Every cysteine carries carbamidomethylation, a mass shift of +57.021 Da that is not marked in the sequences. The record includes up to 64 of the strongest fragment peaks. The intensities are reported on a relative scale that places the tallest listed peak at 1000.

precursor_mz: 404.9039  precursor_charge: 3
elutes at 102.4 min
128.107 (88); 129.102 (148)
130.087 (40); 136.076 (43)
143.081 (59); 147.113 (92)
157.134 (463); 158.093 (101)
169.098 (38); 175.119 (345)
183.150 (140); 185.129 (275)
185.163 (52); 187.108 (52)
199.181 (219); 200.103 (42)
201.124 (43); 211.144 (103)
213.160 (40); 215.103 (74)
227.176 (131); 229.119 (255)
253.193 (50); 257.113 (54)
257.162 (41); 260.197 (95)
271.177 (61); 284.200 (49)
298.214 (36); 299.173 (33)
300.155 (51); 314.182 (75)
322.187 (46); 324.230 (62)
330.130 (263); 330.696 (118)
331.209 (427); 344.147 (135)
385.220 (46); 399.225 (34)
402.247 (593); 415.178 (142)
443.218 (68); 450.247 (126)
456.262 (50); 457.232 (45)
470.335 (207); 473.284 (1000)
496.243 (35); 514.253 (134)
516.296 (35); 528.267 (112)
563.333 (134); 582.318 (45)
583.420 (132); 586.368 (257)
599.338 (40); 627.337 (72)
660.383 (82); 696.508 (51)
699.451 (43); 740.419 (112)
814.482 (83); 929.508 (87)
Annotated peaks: y5 (473.284), y4 (402.247), a2 (157.134), y3 (331.209), y1 (175.119), b2 (185.129), VDD internal (330.130), y6 (586.368), DL internal (229.119), LL-28 internal (199.181), DDL internal (344.147), b5 (514.253), LL internal (227.176), b7 (740.419), y1-17 (158.093), y9 (929.508), y8 (814.482), y3-17 (314.182), VD internal (215.103), b6 (627.337), LVDD internal (443.218), AA internal (143.081), VD-28 internal (187.108), y5-17 (456.262), b3 (284.200), y4-17 (385.220), DDLL internal (457.232), DL-28 internal (201.124), y7 (699.451), AAG internal (200.103), y2-17 (257.162), a6 (599.338), LV internal (213.160), LLA internal (298.214), b5-18 (496.243), b4 (399.225), AAGV internal (299.173)
Proposed sequence: ALVDDLLAAGVR
Assignment confidence: confident, 99%
Formula: C53H93N15O17; Calculated mass: 1211.6874 Da; Precursor mass error: +2.0 ppm; Explained intensity: 71%; Bonds covered: 9 of 11; From protein: Glu-+ pro-tRNA synthetase (E9KFH7); Position in protein: 111-122; Protein's organism: Bombyx mori; Order taken from the database: A1-L2, G10-V11

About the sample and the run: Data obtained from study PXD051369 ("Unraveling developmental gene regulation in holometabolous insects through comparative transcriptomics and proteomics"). Taxonomy: Bombyx mori. Conditions of this sample: material: whole animal; time: pupa, day 3 post-pupation; stage: pupa. Proteolytic enzyme: trypsin. Measured on Orbitrap Exploris 480 (HCD).